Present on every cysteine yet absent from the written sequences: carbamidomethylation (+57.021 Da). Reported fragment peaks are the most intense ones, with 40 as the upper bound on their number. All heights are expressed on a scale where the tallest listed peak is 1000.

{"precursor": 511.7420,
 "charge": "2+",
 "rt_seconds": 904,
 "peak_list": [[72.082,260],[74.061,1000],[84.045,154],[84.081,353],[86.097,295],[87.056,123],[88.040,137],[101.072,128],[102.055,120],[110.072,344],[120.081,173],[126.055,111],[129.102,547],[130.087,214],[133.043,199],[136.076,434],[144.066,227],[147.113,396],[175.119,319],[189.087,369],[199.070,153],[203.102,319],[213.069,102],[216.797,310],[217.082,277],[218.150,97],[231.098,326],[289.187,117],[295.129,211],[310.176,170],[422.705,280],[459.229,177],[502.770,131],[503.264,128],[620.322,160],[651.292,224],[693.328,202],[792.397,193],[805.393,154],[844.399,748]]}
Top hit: TEVAECVSK 90%
Mods: only the fixed ones
Elemental formula: C41H71N11O17S
Precursor error: -5.4 ppm
Cleavages seen: 3 of 8
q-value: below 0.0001
Neutral mass: 1021.469 Da
Order taken from the database: T1-E2, A4-S8
Peak annotations: 147.11 -> y1; 693.33 -> y6; 792.40 -> y7; 231.10 -> b2; 129.10 -> y1-18; 130.09 -> y1-17; 74.06 -> a1; 203.10 -> a2; 72.08 -> immonium V; 84.05 -> immonium E-18; 84.08 -> immonium K-17; 102.06 -> immonium E; 133.04 -> immonium C(cam)

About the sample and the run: The specimen is from Giardia duodenalis assemblage B. Sample details: strain: WBC6; material: trophozoites; genotype: wild type (untransfected); medium: modified TYI-S-33. Peptides were produced with trypsin as the protease. Run on Q Exactive HF, fragmented with HCD.